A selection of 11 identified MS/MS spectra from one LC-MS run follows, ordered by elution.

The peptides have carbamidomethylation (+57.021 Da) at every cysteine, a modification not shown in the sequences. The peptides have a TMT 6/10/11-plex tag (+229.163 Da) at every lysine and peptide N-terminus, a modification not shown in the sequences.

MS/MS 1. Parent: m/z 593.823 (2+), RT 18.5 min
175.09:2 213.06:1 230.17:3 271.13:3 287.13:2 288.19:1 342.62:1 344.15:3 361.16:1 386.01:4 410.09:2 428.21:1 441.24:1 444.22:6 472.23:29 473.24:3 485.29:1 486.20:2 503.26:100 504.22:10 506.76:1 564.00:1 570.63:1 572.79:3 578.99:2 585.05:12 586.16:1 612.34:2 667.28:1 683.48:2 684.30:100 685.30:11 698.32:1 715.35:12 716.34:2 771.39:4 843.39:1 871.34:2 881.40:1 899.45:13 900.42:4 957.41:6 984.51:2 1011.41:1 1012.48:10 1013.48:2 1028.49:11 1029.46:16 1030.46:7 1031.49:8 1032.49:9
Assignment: GGQPDSQLR, 99%
Explained intensity: 76% | Bonds covered: 7 of 8
Assignments: y1 175.09, y2-NH3 271.13, b1 287.13, b2 344.15, a3 444.22, b3 472.23, b3 iso1 473.24, y4-NH3 486.20, y4 503.26, y4 iso1 504.22, parent-H2O++ 585.05, b5 684.30, b5 iso1 685.30, y6 715.35, y6 iso1 716.34, b6 771.39, b7 899.45, b8 1012.48, b8 iso1 1013.48

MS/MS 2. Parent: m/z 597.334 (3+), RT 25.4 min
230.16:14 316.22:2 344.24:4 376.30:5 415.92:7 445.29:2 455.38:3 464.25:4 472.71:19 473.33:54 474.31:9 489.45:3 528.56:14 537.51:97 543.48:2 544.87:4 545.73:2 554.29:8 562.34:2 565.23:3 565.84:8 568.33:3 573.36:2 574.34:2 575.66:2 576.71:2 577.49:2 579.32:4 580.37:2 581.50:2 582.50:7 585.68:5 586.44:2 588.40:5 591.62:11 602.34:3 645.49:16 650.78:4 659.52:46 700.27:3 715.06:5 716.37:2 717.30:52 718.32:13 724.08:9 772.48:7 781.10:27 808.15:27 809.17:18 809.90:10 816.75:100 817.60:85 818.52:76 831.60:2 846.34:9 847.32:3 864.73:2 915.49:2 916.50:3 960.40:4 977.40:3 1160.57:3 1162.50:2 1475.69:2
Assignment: NEEDENKPK, 99%
Explained intensity: 43% | Bonds covered: 6 of 8
Assignments: a1 316.22, b1 344.24, y1 376.30, y3++ 415.92, a2 445.29, y4++ 472.71, y2 or b2 473.33, y5-H2O++ 528.56, y5++ 537.51, a3 574.34, parent-H2O+++ 591.62, b3 602.34, y7++ or b7++ 659.52, b4-NH3 700.27, y8-H2O++ 715.06, b4 717.30, b4 iso1 718.32, y8++ 724.08, b5 846.34, b5 iso1 847.32, b6 960.40

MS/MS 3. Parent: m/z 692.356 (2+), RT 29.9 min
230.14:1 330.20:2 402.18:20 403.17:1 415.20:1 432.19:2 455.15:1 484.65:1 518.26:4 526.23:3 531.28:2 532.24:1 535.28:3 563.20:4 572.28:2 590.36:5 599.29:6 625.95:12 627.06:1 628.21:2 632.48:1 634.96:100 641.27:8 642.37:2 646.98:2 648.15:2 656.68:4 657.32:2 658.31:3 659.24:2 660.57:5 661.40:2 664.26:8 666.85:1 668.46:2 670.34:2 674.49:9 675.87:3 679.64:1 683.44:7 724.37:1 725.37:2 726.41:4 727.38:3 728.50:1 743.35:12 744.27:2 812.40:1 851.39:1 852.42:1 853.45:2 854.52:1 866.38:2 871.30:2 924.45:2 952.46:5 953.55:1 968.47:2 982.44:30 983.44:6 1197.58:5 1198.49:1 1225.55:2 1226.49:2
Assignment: NSSPQPQTQAP, 90%
Explained intensity: 15% | Bonds covered: 3 of 10
Assignments: b3 518.26, y5-H2O 526.23, y6 641.27, y6 iso1 642.37, parent-H2O++ 683.44, b5-H2O 725.37, b5-NH3 726.41, b5 743.35, b5 iso1 744.27, y8 866.38, b9 1197.58, b9 iso1 1198.49

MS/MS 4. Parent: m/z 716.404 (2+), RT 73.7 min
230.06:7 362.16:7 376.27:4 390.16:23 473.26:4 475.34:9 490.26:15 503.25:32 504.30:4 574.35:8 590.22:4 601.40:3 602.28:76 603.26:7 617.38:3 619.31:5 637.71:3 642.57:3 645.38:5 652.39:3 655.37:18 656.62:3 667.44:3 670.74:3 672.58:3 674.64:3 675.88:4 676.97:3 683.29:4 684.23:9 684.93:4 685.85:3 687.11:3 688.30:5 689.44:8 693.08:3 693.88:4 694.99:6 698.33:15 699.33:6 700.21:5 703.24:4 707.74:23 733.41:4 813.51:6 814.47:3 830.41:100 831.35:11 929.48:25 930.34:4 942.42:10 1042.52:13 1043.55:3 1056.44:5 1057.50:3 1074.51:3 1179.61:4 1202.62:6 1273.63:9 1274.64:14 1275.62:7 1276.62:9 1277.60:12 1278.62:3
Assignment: CIVPNENK, 99%
Explained intensity: 61% | Bonds covered: 7 of 7
Assignments: a1 362.16, y1 376.27, b1 390.16, y2-NH3 473.26, a2 475.34, y2 490.26, b2 503.25, b2 iso1 504.30, a3 574.35, y3-H2O 601.40, b3 602.28, b3 iso1 603.26, y3 619.31, b4 699.33, y4 733.41, y5 830.41, y5 iso1 831.35, y6 929.48, y6 iso1 930.34, b6 942.42, y7 1042.52, y7 iso1 1043.55, b7 1056.44, b7 iso1 1057.50

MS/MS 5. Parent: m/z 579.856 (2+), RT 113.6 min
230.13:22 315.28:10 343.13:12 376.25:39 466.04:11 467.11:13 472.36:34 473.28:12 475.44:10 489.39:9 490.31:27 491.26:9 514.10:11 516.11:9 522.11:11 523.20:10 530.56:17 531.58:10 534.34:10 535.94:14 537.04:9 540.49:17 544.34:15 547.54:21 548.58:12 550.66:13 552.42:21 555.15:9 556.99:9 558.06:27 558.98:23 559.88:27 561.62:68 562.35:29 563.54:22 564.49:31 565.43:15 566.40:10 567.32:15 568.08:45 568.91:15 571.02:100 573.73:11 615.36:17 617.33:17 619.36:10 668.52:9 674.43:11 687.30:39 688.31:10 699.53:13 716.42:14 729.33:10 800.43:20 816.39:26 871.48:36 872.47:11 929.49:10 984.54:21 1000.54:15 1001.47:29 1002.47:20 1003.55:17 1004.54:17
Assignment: LSQELALR, 99%
Explained intensity: 28% | Bonds covered: 6 of 7
Assignments: a1 315.28, b1 343.13, y4 472.36, y4 iso1 473.28, parent-H2O++ 571.02, b4 687.30, b4 iso1 688.31, y6 729.33, b5 800.43, y7 816.39, b6 871.48, b6 iso1 872.47, b7 984.54

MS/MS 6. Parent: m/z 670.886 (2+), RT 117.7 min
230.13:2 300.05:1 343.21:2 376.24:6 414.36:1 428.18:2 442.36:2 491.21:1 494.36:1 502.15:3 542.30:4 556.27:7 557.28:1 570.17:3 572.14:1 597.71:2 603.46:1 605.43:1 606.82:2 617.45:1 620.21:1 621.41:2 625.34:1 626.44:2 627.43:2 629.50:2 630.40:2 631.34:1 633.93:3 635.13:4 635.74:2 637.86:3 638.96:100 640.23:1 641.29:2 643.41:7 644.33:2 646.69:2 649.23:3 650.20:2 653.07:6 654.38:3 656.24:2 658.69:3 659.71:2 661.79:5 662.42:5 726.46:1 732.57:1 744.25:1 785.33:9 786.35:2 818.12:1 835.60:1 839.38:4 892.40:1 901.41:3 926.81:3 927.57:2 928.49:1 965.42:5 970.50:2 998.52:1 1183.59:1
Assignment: LVNM(ox)FDK, 90%
Explained intensity: 15% | Bonds covered: 2 of 6
Assignments: y1 376.24, b3 556.27, b3 iso1 557.28, y3-NH3 621.41, parent-H2O++ 661.79, y4 785.33, y4 iso1 786.35, b6 965.42

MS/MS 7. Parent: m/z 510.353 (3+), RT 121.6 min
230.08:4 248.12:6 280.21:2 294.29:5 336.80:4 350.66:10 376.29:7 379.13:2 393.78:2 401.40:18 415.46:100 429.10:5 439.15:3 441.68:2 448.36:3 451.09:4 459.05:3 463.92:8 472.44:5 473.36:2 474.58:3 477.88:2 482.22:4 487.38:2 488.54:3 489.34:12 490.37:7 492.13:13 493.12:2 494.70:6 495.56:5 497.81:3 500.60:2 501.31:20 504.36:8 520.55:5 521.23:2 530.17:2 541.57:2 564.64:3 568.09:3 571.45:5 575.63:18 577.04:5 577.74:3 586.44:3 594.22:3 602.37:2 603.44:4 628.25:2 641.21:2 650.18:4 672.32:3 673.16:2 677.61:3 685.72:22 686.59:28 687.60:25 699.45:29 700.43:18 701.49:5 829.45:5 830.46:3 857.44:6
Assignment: KLEPILK via the M+1 peak, 85%; KLSRPIK, 10%
Different peptides fit this precursor.
Explained intensity: 35% | Bonds covered: 4 of 6
Assignments for the first candidate: b2++ or y4++ 350.66, y1 376.29, b3++ 415.46, b4++ 463.92, y2 489.34, y3 602.37, y4 699.45, b3 829.45, b3 iso1 830.46

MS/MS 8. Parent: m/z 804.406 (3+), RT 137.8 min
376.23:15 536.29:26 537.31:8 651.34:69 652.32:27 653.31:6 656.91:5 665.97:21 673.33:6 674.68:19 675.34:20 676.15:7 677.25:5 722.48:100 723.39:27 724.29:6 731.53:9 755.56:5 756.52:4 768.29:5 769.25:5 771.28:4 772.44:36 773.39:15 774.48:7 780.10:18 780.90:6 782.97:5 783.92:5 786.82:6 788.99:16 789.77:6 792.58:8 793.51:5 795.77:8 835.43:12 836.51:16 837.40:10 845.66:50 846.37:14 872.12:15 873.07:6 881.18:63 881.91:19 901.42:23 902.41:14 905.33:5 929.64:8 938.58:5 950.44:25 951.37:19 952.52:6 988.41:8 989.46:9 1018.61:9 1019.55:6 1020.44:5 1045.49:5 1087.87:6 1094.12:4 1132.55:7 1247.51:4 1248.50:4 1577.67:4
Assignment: VNETVESGSDTLDLADCK, 99%
Explained intensity: 72% | Bonds covered: 13 of 17
Assignments: y1 376.23, y2 536.29, y2 iso1 537.31, y3 651.34, y3 iso1 652.32, b11-H2O++ 665.97, b4 673.33, b11++ or y10-H2O++ 674.68, y4 or b12-H2O++ 722.48, b12++ 731.53, b5 772.44, b5 iso1 773.39, b13-H2O++ 780.10, b13++ 788.99, y5 835.43, b14-H2O++ 836.51, b14++ 845.66, b15-H2O++ 872.12, b15++ 881.18, b6 901.42, b6 iso1 902.41, b16++ 938.58, y6 950.44, y6 iso1 951.37, b7 988.41, b17++ 1018.61, b8 1045.49, b9 1132.55, b10 1247.51, b10 iso1 1248.50

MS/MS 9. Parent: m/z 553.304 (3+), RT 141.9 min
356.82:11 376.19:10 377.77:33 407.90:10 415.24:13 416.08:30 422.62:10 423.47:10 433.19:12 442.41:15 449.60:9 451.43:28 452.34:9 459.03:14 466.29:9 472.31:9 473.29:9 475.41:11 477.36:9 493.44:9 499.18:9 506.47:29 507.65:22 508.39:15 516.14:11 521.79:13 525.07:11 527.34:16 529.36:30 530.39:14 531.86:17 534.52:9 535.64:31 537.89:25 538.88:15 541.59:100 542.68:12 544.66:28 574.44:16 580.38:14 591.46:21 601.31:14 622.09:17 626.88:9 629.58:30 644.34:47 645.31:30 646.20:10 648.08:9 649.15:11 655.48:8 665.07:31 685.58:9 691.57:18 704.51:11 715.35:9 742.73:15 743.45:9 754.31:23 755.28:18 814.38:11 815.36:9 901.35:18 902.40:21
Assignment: EIENEGLDIQLR, 90%
Explained intensity: 18% | Bonds covered: 6 of 11
Assignments: y7++ 407.90, y3 416.08, b6++ 451.43, b2 or y8++ 472.31, y4 or y9++ 529.36, b3 601.31, y5 644.34, b4 715.35, y7 814.38, b6 901.35

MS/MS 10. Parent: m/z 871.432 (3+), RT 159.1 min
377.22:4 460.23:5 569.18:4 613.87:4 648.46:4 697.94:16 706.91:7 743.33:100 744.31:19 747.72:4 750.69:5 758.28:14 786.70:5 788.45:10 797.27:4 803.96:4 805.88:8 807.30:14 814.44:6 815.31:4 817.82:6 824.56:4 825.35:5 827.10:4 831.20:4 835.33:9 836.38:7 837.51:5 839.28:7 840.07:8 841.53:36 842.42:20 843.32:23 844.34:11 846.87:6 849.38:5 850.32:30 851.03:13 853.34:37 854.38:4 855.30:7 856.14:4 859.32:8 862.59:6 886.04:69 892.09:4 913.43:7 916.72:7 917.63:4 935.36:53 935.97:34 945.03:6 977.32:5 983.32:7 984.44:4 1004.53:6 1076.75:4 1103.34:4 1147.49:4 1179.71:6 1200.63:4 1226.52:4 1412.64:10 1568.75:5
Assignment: FPQSVYQM(ox)SVSEAAVPGEEVGR, 90%
Explained intensity: 53% | Bonds covered: 8 of 21
Assignments: b1 377.22, y4 460.23, y7 743.33, y7 iso1 744.31, y15-H2O++ 758.28, b5 788.45, b12-H2O++ 805.88, y8-NH3 825.35, b13-H2O++ 841.53, y8 842.42, b13++ 850.32, b14++ 886.04, y9 913.43, b15++ 935.36, y12 1200.63, b8 1226.52, b10 1412.64

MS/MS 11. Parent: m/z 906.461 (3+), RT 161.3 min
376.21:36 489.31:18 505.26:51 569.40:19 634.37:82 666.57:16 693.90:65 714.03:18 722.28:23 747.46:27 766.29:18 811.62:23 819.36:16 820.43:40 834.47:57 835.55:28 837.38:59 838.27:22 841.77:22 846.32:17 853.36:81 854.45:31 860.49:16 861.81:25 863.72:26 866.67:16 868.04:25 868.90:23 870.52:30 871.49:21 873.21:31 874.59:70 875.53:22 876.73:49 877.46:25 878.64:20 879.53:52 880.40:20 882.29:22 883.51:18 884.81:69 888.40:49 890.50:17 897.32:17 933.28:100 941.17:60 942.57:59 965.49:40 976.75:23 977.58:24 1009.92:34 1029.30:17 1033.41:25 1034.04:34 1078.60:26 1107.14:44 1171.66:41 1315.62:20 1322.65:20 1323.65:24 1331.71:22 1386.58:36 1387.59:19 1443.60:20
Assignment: QM(ox)NM(ox)SPPPGNAGPVIMSLEEK, 90%
Explained intensity: 54% | Bonds covered: 12 of 20
Assignments: y1 376.21, y2 or b2 505.26, y3 634.37, y10++ 666.57, b11++ 693.90, b12++ 722.28, y4 747.46, b4 766.29, b14++ 820.43, y5 834.47, y5 iso1 835.55, b5 853.36, b5 iso1 854.45, b15-H2O++ 868.04, b15++ 876.73, y15++ 884.81, y16++ 933.28, b16++ 942.57, y6 965.49, y17++ 976.75, y7 1078.60, b19++ or y19++ 1107.14, b20++ 1171.66, b10 1315.62, y10 1331.71, b11 1386.58, b11 iso1 1387.59, b12 1443.60

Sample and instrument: The biological source of the sample is Mus musculus. Protease used: trypsin. Fragmentation by CID; spectra measured on Orbitrap Fusion Lumos. Fragment m/z values are accurate only to about 0.5.